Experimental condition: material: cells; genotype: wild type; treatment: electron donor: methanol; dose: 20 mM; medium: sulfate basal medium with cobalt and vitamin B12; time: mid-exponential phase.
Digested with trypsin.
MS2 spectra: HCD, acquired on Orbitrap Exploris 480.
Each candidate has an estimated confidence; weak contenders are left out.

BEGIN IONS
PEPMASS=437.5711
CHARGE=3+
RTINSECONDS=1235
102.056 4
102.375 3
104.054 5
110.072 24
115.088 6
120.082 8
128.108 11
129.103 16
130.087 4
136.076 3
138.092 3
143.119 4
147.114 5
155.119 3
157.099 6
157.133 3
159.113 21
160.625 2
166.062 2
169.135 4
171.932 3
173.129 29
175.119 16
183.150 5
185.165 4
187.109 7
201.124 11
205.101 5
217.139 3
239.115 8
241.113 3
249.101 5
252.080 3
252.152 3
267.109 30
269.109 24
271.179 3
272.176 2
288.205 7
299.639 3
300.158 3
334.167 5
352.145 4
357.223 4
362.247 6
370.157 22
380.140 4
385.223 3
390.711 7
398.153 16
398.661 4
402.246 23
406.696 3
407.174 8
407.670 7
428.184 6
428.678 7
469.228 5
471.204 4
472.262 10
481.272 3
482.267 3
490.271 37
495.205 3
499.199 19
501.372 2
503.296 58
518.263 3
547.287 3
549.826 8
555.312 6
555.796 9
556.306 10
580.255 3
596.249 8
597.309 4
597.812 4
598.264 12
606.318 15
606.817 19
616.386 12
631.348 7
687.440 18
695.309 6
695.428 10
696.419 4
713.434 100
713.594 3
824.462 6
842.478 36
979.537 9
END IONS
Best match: VTMHEPLTNLR
Reliability: 0.99
Formula: C56H95N17O17S
Share of listed intensity explained: 70%
Backbone bonds with an ion: 10 of 10
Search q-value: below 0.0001
Source protein: Carboxylase (C3Y92_05155, A0A4V0YQK9)
Neutral mass: 1309.691 Da
Marked peaks:
713.434 → y6
503.296 → y4
490.271 → y8²⁺
842.478 → y7
267.109 → int HE
173.129 → a2
110.072 → imm. H
269.109 → int MH
402.246 → y3
370.157 → int TMH
606.817 → y10²⁺ isotope
499.199 → int TMHE
175.119 → y1
398.153 → int MHE
606.318 → y10²⁺
598.264 → b5
616.386 → y5
201.124 → b2
695.428 → y6-H2O
979.537 → y8
555.796 → y9²⁺
239.115 → int HE-CO
288.205 → y2
695.309 → b6
824.462 → y7-H2O
249.101 → int HE-H2O
104.054 → imm. M
469.228 → b4
357.223 → y6²⁺
380.140 → int MHE-H2O
352.145 → int TMH-H2O
102.056 → imm. E
597.812 → y10-NH3²⁺
696.419 → y6-NH3
597.309 → y10-H2O²⁺
241.113 → int MH-CO
252.152 → y4²⁺
271.179 → y2-NH3
547.287 → y9-NH3²⁺
481.272 → y8-H2O²⁺
385.223 → y3-NH3
299.639 → b5²⁺
580.255 → b5-H2O
495.205 → int MHEP